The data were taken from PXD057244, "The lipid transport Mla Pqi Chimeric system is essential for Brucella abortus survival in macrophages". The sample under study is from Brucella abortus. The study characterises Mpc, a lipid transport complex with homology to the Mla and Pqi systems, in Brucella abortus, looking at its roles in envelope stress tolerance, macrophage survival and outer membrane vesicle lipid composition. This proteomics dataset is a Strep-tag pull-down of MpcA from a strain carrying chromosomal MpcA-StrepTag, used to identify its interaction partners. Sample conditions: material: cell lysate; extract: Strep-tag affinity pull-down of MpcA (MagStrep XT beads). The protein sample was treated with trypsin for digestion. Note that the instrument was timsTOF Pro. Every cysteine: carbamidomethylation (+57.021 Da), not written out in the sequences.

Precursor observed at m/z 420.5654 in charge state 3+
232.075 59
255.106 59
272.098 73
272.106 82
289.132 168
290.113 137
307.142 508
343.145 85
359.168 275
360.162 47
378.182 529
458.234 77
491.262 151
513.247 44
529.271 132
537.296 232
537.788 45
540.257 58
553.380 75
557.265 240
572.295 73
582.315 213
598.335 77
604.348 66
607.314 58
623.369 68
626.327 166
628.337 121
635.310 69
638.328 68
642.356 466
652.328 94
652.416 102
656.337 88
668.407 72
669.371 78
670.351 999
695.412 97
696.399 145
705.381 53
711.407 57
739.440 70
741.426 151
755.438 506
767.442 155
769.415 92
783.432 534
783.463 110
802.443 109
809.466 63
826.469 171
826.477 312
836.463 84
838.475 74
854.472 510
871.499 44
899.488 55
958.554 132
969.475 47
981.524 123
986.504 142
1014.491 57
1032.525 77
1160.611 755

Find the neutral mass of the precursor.
Take the m/z, subtract 1.00728, multiply what remains by 3, and you get 1258.674 Da.

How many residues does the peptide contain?
A total of 11 residues.

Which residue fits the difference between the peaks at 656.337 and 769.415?
The distance between the peaks is 113.078, which fits the residue mass of leucine or isoleucine (L/I), 113.084.

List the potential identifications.
VSDRPTLIACK - secure, 99%

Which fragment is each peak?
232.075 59 ?
255.106 59 ?
272.098 73 ?
272.106 82 ?
289.132 168 y_2-H2O
290.113 137 y_2-NH3
307.142 508 y_2
343.145 85 ?
359.168 275 int SDR
360.162 47 ?
378.182 529 y_3
458.234 77 b_4
491.262 151 y_4
513.247 44 ?
529.271 132 ?
537.296 232 y_9²⁺
537.788 45 ?
540.257 58 ?
553.380 75 ?
557.265 240 ?
572.295 73 y_10-NH3²⁺
582.315 213 ?
598.335 77 ?
604.348 66 y_5
607.314 58 ?
623.369 68 ?
626.327 166 ?
628.337 121 a_6
635.310 69 ?
638.328 68 b_6-H2O
642.356 466 ?
652.328 94 ?
652.416 102 ?
656.337 88 b_6
668.407 72 ?
669.371 78 ?
670.351 999 ?
695.412 97 ?
696.399 145 ?
705.381 53 ?
711.407 57 ?
739.440 70 ?
741.426 151 a_7
755.438 506 ?
767.442 155 ?
769.415 92 b_7
783.432 534 ?
783.463 110 ?
802.443 109 y_7
809.466 63 ?
826.469 171 ?
826.477 312 ?
836.463 84 ?
838.475 74 ?
854.472 510 ?
871.499 44 ?
899.488 55 ?
958.554 132 y_8
969.475 47 ?
981.524 123 ?
986.504 142 ?
1014.491 57 ?
1032.525 77 ?
1160.611 755 y_10

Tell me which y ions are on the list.
y2, y3, y4, y5, y7, y8, y9 and y10.

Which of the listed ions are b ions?
b4, b6 and b7.

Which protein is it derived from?
Transketolase (tkt, Q57BF3), residues 233 to 243.